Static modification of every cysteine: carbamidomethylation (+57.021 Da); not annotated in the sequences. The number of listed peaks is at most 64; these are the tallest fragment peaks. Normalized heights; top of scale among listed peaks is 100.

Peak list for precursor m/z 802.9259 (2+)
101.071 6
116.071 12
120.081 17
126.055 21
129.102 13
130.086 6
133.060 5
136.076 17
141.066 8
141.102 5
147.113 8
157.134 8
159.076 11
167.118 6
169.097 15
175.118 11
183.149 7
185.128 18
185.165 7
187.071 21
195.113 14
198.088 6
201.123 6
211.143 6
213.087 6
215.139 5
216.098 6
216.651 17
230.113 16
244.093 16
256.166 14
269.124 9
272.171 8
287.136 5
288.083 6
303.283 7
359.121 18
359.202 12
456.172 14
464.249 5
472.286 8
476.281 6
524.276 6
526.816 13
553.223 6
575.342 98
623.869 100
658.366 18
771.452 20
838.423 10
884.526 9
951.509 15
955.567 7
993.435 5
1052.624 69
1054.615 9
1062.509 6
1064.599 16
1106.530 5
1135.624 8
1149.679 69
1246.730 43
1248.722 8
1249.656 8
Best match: ADGDPPPAILWLSPR (prob. 99%)
Matched intensity: 67% | Source protein: Leucine-rich repeat and immunoglobulin-like domain-containing nogo receptor-interacting protein 1 (LINGO1, Q96FE5) | Residues: 448-462 | Order not shown by the fragments: A1-D2
Assignments: 623.869 is y11++, 575.342 is y10++, 1052.624 is y9+, 1149.679 is y10+, 1246.730 is y11+, 187.071 is b2+, 771.452 is y6+, 185.128 is internal AI, 359.121 is b4+, 658.366 is y5+, 244.093 is b3+, 169.097 is internal PA, 195.113 is internal PP, 456.172 is b5+, 526.816 is y9++, 359.202 is y3+, 159.076 is a2+, 175.118 is y1+, 884.526 is y7+, 157.134 is internal AI-CO, 472.286 is y4+, 272.171 is y2+, 955.567 is y8+, 288.083 is internal DGD, 167.118 is internal PP-CO, 553.223 is b6+, 213.087 is internal DP, 201.123 is internal LS, 216.098 is a3+, 141.102 is internal PA-CO

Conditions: The sample is from Homo sapiens. The sample: material: brain tissue; clinical group: idiopathic Parkinson's disease. Proteolysis: trypsin. Recorded with HCD fragmentation (instrument: Q Exactive HF).